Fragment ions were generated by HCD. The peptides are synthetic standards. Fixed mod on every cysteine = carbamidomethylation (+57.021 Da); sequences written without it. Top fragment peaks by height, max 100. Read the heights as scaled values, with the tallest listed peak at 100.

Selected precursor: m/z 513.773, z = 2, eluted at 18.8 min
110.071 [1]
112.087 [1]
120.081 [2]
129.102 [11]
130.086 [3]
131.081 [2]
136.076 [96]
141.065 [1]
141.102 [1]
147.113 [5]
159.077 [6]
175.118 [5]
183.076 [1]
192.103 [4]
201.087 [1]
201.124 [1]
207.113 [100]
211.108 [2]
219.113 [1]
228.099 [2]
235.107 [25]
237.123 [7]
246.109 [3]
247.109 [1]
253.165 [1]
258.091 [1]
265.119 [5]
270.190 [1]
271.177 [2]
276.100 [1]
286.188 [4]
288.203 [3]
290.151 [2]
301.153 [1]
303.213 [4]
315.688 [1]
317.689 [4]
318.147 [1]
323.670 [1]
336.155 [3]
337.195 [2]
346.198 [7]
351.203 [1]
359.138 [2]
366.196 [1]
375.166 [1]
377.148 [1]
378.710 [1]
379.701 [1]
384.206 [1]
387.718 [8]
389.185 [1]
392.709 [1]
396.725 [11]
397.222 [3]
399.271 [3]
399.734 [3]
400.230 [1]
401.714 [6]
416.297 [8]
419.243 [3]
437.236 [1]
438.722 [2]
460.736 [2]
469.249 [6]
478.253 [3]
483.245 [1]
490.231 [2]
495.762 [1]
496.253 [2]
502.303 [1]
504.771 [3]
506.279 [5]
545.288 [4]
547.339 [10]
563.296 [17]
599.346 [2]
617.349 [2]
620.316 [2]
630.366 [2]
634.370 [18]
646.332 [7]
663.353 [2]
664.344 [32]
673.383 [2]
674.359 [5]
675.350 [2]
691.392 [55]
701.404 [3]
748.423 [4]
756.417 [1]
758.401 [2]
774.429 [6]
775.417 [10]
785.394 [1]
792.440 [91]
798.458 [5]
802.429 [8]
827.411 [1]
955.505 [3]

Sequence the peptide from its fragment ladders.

The neutral mass calculated from the precursor m/z 513.773 and charge 2+ is 1025.531 Da.

y-ion ladder, read starting at the C-terminus, from H2O plus a proton (19.018):
y1 147.113: +128.095 = K
y2 303.213: +156.100 = R
y3 416.297: +113.084 = L/I
y4 547.339: +131.042 = M
y5 634.370: +87.031 = S
y6 691.392: +57.022 = G
y7 792.440: +101.048 = T
y8 955.505: +163.065 = Y
MH+ exceeds the last y ion by 71.03, corresponding to A

b ladder, read from the N-terminal end, beginning with a proton (1.007):
b2 235.107: +234.100 = a gap that may be A + Y, or F + S, or H + P (this step gives no order)
b3 336.155: +101.048 = T

Peptide matched to the spectrum: AYTGSMLRK, computed mass 1025.533 Da. Telling L from I takes more than these masses.

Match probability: 99%
Ions assigned: 112.087 [immonium R-NH3]; 129.102 [y1-H2O]; 130.086 [y1-NH3]; 131.081 [internal-TG-CO]; 136.076 [immonium Y]; 141.065 [internal-TG-H2O]; 147.113 [y1]; 159.077 [internal-TG]; 207.113 [a2]; 228.099 [internal-TGS-H2O]; 235.107 [b2]; 237.123 [internal-YT-CO]; 246.109 [internal-TGS]; 247.109 [internal-YT-H2O]; 258.091 [internal-GSM-H2O]; 265.119 [internal-YT]; 270.190 [internal-LR]; 276.100 [internal-GSM]; 286.188 [y2-NH3]; 303.213 [y2]; 317.689 [y5²⁺]; 318.147 [b3-H2O]; 336.155 [b3]; 337.195 [y6-H2O²⁺]; 346.198 [y6²⁺]; 375.166 [b4-H2O]; 377.148 [internal-TGSM]; 387.718 [y7-H2O²⁺]; 389.185 [internal-GSML]; 396.725 [y7²⁺]; 399.271 [y3-NH3]; 416.297 [y3]; 469.249 [y8-H2O²⁺]; 478.253 [y8²⁺]; 504.771 [prec-H2O²⁺]; 547.339 [y4]; 617.349 [y5-NH3]; 634.370 [y5]; 673.383 [y6-H2O]; 674.359 [y6-NH3]; 691.392 [y6]; 774.429 [y7-H2O]; 775.417 [y7-NH3]; 792.440 [y7]; 955.505 [y8]